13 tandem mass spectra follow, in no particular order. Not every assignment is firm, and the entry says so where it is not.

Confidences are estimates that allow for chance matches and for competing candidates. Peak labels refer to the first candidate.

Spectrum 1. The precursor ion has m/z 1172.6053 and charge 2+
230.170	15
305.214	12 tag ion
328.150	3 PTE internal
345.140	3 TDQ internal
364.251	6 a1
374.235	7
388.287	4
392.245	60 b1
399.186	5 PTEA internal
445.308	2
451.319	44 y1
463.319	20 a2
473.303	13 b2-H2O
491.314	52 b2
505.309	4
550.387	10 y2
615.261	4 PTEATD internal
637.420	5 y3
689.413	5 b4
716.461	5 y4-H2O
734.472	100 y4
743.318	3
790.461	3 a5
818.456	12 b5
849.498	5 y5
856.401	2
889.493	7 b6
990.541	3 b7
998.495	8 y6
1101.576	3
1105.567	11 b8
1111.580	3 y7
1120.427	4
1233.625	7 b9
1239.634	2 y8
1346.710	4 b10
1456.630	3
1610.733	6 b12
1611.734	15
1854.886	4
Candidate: [+304.2071]-SVPTEATDQIC[+45.9877]DPSVK[+304.2071]
Certainty: 0.90

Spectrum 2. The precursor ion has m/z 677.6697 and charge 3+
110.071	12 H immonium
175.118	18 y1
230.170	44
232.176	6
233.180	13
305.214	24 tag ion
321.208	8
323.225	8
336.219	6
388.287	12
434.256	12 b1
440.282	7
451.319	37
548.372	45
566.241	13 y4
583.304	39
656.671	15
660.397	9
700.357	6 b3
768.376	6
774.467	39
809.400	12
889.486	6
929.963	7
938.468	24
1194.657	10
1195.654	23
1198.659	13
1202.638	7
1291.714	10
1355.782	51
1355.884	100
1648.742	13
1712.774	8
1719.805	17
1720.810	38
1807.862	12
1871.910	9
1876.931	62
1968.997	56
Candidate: [+304.2071]-EHEAM[+15.9949]K[+304.2071]DELC[+45.9877]R
Certainty: 0.90

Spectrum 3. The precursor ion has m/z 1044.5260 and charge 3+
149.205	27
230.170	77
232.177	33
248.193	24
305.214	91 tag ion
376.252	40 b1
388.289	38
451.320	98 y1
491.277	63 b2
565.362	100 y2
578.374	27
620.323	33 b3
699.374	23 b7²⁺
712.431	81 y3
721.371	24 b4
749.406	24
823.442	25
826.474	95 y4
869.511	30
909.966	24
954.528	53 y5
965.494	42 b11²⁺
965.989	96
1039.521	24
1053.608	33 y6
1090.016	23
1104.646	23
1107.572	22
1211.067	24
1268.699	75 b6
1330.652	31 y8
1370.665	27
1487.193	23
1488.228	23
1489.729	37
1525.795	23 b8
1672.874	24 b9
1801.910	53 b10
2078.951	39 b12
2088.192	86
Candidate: [+304.2071]-ADETK[+304.2071]DEQFEQC[+45.9877]VQNFNK[+304.2071]
Certainty: 0.90

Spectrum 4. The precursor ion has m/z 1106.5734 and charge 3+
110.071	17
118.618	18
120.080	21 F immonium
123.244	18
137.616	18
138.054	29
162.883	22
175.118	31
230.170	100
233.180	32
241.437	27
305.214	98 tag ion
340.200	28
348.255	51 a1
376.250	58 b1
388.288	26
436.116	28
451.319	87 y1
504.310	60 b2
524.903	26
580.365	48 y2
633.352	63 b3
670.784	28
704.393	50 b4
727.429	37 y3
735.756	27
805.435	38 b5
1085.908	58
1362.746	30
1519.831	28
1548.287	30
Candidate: (+304.21)-AQEATTGM(+15.99)AFEETIDENK(+304.21)FEK(+304.21)
Certainty: 0.90
Matched intensity: 49%; Bond coverage: 8 of 20; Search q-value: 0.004; Order not fixed by the main ion series: T6-K18

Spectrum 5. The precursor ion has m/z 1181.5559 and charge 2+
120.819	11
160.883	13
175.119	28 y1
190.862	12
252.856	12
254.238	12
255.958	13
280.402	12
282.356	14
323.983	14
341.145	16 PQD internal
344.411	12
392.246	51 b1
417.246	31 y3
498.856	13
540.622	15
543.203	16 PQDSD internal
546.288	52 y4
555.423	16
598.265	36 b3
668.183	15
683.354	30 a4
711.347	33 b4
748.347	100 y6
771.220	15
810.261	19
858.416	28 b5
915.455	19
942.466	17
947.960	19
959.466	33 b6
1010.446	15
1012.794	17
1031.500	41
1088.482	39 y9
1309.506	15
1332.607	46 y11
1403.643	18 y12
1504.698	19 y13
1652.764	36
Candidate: [+304.2071]-SC[+45.9877]GLFTAPFPQDSDELER
Certainty: 0.90

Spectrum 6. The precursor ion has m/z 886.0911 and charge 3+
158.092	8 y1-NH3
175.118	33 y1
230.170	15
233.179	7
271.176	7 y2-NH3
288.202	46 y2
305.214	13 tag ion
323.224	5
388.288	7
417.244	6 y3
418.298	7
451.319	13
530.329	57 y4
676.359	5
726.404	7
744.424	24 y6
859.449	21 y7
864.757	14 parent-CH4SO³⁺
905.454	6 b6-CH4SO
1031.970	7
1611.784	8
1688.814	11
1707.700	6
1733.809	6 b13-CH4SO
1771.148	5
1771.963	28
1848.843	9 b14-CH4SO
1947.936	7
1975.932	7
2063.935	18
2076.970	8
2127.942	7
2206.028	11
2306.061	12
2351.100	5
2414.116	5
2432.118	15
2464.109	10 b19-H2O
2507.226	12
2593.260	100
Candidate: (+304.21)-M(+15.99)ETASELGREEEDDVDLELR
Certainty: 0.90
Matched intensity: 44%; Bond coverage: 6 of 19; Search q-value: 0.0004; Order not fixed by the main ion series: M1-D13, V15-D16

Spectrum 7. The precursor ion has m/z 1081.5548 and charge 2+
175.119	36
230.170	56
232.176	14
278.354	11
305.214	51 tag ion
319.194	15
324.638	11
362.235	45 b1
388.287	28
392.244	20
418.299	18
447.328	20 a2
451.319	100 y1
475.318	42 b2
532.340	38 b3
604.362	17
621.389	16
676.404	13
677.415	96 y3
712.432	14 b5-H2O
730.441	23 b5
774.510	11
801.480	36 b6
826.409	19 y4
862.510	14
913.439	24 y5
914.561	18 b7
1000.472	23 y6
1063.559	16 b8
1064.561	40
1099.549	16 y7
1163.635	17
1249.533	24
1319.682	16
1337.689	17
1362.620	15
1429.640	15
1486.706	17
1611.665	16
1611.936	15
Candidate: [+304.2071]-GLGPTALC[+45.9877]VSSC[+45.9877]PEK[+304.2071]
Certainty: 0.90

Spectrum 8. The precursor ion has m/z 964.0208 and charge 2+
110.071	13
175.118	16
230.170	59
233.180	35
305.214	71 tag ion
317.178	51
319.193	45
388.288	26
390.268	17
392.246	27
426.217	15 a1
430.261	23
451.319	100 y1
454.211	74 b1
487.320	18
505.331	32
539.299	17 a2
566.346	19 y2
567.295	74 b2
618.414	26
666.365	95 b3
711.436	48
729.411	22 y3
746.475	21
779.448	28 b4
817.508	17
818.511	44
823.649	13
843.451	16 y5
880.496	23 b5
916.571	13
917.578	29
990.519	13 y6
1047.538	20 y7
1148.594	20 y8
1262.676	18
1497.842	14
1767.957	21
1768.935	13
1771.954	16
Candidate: [+304.2071]-C[+45.9877]LVLTGFGGYDK[+304.2071]
Certainty: 0.90

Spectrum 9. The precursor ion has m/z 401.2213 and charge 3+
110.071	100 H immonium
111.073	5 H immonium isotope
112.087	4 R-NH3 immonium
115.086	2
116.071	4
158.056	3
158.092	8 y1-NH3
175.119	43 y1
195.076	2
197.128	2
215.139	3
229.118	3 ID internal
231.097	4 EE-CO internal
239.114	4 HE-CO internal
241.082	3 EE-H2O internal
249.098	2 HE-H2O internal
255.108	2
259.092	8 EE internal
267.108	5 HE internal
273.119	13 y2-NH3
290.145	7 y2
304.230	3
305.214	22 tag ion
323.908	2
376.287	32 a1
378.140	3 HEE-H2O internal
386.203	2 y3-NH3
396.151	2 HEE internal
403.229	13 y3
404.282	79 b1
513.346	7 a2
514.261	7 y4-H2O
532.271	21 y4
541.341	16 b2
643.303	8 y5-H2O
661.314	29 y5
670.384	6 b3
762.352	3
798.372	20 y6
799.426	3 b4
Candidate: (+304.21)-VHEEIDR
Certainty: 0.50
Runners-up: (+304.21)-VHEELDR (confidence 0.50)
Mass alone cannot separate the I and L versions.

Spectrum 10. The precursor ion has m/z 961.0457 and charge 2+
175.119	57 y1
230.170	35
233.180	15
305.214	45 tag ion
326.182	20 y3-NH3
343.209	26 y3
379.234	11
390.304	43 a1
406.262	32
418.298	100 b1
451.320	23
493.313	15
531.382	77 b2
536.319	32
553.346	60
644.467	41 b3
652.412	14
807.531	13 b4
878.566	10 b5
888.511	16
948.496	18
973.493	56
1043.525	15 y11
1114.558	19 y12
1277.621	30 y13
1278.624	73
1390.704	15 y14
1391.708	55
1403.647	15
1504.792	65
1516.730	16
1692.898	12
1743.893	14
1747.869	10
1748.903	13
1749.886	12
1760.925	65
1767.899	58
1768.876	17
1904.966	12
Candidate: (+304.21)-LLIYAASNQGSGVPAR
Certainty: 0.90
Matched intensity: 40%; Bond coverage: 7 of 15; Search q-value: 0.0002; Order not fixed by the main ion series: A6-V13, P14-A15

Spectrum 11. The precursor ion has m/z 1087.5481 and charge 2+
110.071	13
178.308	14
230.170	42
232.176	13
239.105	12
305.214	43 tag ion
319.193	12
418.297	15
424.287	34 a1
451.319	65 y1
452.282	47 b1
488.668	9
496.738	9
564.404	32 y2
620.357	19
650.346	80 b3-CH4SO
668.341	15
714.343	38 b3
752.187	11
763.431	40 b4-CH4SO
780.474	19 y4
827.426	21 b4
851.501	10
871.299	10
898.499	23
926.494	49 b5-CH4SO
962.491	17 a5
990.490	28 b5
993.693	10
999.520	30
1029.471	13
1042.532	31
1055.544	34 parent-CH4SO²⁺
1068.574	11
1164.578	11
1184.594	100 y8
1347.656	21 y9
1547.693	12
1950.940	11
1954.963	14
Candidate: [+304.2071]-FM[+15.9949]DLYPC[+45.9877]SASELK[+304.2071]
Certainty: 0.90

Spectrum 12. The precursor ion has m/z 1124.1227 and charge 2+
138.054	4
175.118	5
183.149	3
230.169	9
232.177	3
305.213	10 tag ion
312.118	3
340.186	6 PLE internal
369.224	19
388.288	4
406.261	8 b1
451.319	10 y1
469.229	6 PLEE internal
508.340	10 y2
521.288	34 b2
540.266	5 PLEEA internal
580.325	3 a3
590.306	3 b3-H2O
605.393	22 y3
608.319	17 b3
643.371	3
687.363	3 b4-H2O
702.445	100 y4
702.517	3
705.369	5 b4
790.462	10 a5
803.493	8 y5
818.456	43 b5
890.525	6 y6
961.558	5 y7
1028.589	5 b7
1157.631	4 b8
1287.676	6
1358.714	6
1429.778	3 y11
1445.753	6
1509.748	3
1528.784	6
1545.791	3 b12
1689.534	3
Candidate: (+304.21)-TDSPLPLEEASTPPGK(+304.21)
Certainty: 0.99
Matched intensity: 80%; Bond coverage: 14 of 15; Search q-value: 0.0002; Order not fixed by the main ion series: P6-L7

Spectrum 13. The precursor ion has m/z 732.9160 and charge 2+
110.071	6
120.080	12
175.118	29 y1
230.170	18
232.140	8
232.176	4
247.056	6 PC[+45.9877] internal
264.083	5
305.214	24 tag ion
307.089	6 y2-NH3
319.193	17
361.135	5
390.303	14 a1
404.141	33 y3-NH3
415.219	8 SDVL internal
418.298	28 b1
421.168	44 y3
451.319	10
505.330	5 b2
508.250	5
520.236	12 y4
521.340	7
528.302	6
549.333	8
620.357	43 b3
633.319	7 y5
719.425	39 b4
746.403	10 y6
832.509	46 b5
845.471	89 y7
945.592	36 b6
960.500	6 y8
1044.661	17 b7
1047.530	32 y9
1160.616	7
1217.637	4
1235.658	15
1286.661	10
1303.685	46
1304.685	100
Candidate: [+304.2071]-ISDVLLVPC[+45.9877]R
Certainty: 0.90

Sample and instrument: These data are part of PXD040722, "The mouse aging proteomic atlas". The sample was sourced from Mus musculus. The enzyme used for digestion was trypsin. Analysis was carried out on Orbitrap Fusion Lumos.